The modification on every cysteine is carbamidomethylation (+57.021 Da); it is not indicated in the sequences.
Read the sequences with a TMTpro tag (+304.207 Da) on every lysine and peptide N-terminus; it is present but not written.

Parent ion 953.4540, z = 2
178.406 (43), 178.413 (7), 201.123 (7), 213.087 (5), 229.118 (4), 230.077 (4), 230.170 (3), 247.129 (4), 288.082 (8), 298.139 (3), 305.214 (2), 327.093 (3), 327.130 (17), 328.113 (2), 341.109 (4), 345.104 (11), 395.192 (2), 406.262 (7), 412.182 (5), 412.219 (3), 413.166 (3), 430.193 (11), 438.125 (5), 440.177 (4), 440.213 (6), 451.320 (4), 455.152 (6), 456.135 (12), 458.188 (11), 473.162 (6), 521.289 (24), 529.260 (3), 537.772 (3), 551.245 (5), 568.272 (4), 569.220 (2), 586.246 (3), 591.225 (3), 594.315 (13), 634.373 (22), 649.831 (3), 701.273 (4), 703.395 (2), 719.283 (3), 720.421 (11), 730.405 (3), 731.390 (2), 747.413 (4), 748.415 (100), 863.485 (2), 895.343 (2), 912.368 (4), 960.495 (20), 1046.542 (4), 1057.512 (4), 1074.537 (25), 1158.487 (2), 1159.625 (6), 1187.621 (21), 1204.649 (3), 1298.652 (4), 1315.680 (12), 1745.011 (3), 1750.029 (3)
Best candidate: TDLNPDNLQGGDDLD, probability 0.99
Modifications: only the fixed ones
Theoretical neutral mass: 1904.8924 Da
Backbone bonds with an ion: 9 of 14
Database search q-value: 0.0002
Source protein: Creatine kinase B-type (CKB, P12277)
Residues: 108-122
Taxon: Homo sapiens
Specificity: one end was not made by the enzyme
Stretches of unproven order: P5-D6, G10-D13, L14-D15
Fragment assignments: b4+ = 748.415 | b7+ = 1074.537 | b2+ = 521.289 | b3+ = 634.373 | b8+ = 1187.621 | b6+ = 960.495 | int. NPD = 327.130 | b9+ = 1315.680 | int. GGDD = 345.104 | a4+ = 720.421 | int. GDD = 288.082 | b1+ = 406.262 | a8+ = 1159.625 | int. DLNP = 440.213 | int. PD = 213.087 | y2+ = 247.129 | int. DN = 230.077 | int. PDNLQ = 568.272 | a7+ = 1046.542 | y2-H2O+ = 229.118 | b9-NH3+ = 1298.652 | y7-H2O+ = 701.273 | b7-NH3+ = 1057.512 | b4-H2O+ = 730.405 | y6+ = 591.225 | y7+ = 719.283 | cleaved tag = 305.214 | b4-NH3+ = 731.390 | y11+ = 1158.487

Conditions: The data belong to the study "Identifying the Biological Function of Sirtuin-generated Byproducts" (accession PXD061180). Organism: Homo sapiens. Sample details: strain: HCT116; material: cell lysate; extract: soluble fraction after 48-58 °C heat gradient; multiplexed treatments: water control, O-acetyl-ADP-ribose, ADP-ribose, nicotinamide, NAD, AMP (1 mM each). Digest: trypsin. Precursors were fragmented using HCD; instrument: Orbitrap Fusion Lumos.